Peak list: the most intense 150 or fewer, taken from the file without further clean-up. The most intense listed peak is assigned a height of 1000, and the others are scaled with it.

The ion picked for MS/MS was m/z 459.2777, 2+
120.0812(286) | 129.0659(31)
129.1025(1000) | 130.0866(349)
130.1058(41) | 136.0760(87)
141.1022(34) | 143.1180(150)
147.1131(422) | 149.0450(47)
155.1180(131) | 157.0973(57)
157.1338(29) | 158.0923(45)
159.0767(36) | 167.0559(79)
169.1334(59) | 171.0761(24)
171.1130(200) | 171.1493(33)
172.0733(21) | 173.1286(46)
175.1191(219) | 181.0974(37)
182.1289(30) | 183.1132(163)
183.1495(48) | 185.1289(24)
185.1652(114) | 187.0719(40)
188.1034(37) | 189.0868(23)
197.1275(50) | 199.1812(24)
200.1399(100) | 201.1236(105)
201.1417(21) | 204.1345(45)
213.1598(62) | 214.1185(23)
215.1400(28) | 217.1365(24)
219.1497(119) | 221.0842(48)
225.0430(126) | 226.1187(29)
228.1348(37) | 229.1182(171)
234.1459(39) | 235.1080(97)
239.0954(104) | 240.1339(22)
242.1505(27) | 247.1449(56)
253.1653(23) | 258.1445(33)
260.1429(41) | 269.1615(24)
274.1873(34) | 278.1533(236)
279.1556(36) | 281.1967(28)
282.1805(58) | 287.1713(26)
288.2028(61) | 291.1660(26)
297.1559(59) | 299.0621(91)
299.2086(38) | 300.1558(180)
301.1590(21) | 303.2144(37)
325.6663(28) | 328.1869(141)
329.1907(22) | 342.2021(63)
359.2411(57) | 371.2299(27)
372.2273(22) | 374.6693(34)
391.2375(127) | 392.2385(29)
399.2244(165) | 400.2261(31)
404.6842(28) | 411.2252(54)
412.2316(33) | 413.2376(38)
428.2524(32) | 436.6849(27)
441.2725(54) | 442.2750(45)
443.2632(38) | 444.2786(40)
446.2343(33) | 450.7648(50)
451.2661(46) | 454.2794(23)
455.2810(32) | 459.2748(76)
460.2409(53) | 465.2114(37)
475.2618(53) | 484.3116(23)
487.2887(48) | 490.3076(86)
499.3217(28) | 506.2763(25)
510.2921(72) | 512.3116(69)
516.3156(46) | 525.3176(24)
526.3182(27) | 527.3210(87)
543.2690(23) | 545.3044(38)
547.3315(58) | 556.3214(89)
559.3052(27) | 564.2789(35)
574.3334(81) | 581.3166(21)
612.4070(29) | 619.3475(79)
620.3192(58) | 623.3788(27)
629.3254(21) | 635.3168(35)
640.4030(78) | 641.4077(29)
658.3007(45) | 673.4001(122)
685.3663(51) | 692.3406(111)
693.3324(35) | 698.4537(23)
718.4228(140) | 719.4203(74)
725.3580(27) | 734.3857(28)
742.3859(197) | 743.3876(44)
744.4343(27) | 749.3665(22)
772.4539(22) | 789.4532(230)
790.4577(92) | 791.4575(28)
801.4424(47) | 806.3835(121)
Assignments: 129.10 = y1-H2O; 147.11 = y1; 130.09 = y1-NH3; 278.15 = y2; 789.45 = y7; 399.22 = AVEV internal; 183.11 = b2-NH3; 328.19 = VEV internal; 718.42 = y6; 391.24 = y3; 200.14 = b2; 790.46 = y7 isotope; 527.32 = b5; 490.31 = y4; 619.35 = y5; 640.40 = b6; 719.42 = y6 isotope; 510.29 = b5-NH3; 342.20 = EVL internal; 282.18 = b3-NH3; 441.27 = VEVL internal; 411.23 = b4-NH3; 450.76 = precursor-NH3++; 451.27 = precursor-NH3++ isotope; 260.14 = y2-H2O; 130.11 = y1-H2O isotope; 299.21 = b3; 279.16 = y2 isotope; 428.25 = b4; 400.23 = AVEV internal isotope; 182.13 = b2-H2O; 612.41 = a6; 641.41 = b6 isotope; 392.24 = y3 isotope; 281.20 = b3-H2O; 791.46 = y7 2nd isotope; 499.32 = a5; 623.38 = b6-NH3; 329.19 = VEV internal isotope; 201.14 = b2 isotope
Candidates, best first:
1. KAVEVLMK	0.99
Modified residues: none | Mass error: -0.8 ppm | Share of listed intensity explained: 42% | Bonds covered: 7 of 7 | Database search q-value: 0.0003 | Residues the ladder does not order: none
Likely interfering peptide: LGENM[+15.9949]AIR, 2+, precursor 460.24. Ions: 171.11 = b2; 175.12 = y1; 288.20 = y2; 300.16 = b3; 359.24 = y3; 506.28 = y4; 620.32 = y5; 749.37 = y6; 806.38 = y7

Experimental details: Conditions of this sample: organism: Clostridium kluyveri-dominated enrichment culture; material: cell pellet; medium: mineral medium. Cleavage enzyme: trypsin. MS/MS on Q Exactive, fragmentation by HCD.